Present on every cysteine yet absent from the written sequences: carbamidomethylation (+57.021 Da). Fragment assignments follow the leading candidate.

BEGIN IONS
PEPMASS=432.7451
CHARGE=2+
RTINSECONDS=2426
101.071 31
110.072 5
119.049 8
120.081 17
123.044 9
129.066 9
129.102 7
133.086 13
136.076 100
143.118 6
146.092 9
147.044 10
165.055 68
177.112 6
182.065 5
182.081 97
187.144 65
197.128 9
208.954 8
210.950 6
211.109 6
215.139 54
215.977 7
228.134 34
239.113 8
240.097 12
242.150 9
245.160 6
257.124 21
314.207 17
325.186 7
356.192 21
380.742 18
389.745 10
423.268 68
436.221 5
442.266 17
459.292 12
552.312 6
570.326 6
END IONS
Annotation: 182.081: y1+; 215.139: b2+; 314.207: b3+; 442.266: b4+; 570.326: b5+; 197.128: b2-H2O+; 552.312: b5-H2O+; 187.144: a2+; 228.134: int(VQ); 242.150: int(QL); 257.124: int(QQ); 356.192: int(VQQ); 101.071: imm. Q; 136.076: imm. Y
Peptide call: TLVQQLY [98%]
PTMs: none
Monoisotopic mass: 863.4753 Da
Error: +0.4 ppm
Cleavages seen: 5 of 6
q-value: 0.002
Species: Homo sapiens
Neutral mass: 863.476 Da
Peptide ends: one end was not made by the enzyme
Residues whose order the peaks leave open: T1-L2

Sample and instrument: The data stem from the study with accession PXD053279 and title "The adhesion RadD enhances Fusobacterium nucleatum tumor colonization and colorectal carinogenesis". Sampled organism(s): Homo sapiens. Recorded for this sample: strain: HCT116 (prey membrane proteins); material: streptavidin pull-down eluate; genotype: radD deletion F. nucleatum bait; treatment: bait: biotinylated F. nucleatum membrane proteins. Cleavage enzyme: trypsin. For these measurements the instrument was Q Exactive HF and fragmentation was done by HCD.